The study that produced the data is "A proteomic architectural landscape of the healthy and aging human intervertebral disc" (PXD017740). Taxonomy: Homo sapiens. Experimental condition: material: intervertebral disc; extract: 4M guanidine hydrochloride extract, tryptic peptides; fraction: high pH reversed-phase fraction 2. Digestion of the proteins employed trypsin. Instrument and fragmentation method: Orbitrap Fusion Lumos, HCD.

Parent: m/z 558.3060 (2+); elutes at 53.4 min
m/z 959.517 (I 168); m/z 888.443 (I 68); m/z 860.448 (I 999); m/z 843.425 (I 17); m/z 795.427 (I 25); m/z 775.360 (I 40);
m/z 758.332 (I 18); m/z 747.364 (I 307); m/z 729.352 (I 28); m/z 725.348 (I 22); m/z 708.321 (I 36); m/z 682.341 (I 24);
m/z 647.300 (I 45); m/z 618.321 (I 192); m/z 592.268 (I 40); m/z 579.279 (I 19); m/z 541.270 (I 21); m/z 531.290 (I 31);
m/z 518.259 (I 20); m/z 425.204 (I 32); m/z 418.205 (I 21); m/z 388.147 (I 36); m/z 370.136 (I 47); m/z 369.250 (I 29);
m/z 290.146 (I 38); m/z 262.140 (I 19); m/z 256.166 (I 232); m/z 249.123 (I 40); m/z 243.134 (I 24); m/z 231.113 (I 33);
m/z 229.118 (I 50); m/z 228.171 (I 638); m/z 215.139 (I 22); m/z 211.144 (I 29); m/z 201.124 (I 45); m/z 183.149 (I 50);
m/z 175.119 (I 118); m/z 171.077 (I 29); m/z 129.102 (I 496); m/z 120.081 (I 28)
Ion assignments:
a1	129.102
y1	175.119
internal SL	201.124
internal IE-CO	215.139
a2	228.171
internal IE	243.134
b2	256.166
y2	290.146
b3	369.250
y3	418.205
y4	531.290
y5	618.321
y6-H2O	729.352
y6	747.364
y7-NH3	843.425
y7	860.448
y8	959.517
Best match: [+57.0215]-VVIESLQDR, fairly confident
Mods: carbamidomethylation on the N-terminus | Chemical formula: C47H82N14O17 | Share of listed intensity explained: 81% | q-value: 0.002 | Species: Homo sapiens | Observed mass: 1114.597 Da | Residues whose order the peaks leave open: none